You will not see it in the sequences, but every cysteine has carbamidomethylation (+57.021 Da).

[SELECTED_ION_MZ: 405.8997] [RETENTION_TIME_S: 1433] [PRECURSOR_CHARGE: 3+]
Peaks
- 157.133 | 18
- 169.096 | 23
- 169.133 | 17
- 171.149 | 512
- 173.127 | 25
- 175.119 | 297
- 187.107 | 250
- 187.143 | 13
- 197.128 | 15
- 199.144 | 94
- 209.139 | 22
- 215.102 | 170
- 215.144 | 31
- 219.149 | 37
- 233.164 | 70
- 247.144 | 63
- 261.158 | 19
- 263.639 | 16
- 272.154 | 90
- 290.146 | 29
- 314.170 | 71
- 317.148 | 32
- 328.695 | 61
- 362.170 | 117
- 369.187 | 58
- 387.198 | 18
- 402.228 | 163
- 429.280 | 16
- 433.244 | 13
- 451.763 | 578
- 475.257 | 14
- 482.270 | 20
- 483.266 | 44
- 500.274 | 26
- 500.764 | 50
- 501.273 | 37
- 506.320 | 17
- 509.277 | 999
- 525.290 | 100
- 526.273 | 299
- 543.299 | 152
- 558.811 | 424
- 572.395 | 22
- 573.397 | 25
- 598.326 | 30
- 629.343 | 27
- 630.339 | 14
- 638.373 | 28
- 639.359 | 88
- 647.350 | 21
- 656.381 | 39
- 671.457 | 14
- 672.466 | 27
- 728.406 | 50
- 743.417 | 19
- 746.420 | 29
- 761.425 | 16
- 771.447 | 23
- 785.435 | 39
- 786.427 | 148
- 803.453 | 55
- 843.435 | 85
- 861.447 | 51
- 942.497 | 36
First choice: VVDVFIPRDR - 99%
Modifications: none
Calculated monoisotopic mass: 1214.6772 Da
Error: +0.1 ppm
Share of listed intensity explained: 86%
Bond coverage: 8 of 9
Residues whose order the peaks leave open: P7-R8
Ion assignments:
ion	m/z
y1+	175.119
y2+	290.146
y4+	543.299
y4++	272.154
y5+	656.381
y5++	328.695
y6+	803.453
y6++	402.228
y7++	451.763
y8++	509.277
y9++	558.811
b2+	199.144
b3+	314.170
y4-H2O+	525.290
y4-NH3+	526.273
y4-NH3++	263.639
y5-H2O+	638.373
y5-NH3+	639.359
y6-H2O+	785.435
y6-NH3+	786.427
y8-H2O++	500.274
y8-NH3++	500.764
a2+	171.149
internal VD-CO	187.107
internal VD	215.102
internal VF-CO	219.149
internal FI-CO	233.164
internal VF	247.144
internal FI	261.158
internal DVF	362.170
internal PRD	369.187
internal DVFI	475.257
internal IPRD	482.270

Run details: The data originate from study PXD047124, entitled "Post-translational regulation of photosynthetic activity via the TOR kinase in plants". The specimen is from Nicotiana benthamiana. Conditions of this sample: material: leaf. Peptides were generated by digestion with trypsin. Spectra were acquired by HCD fragmentation; the instrument was Q Exactive.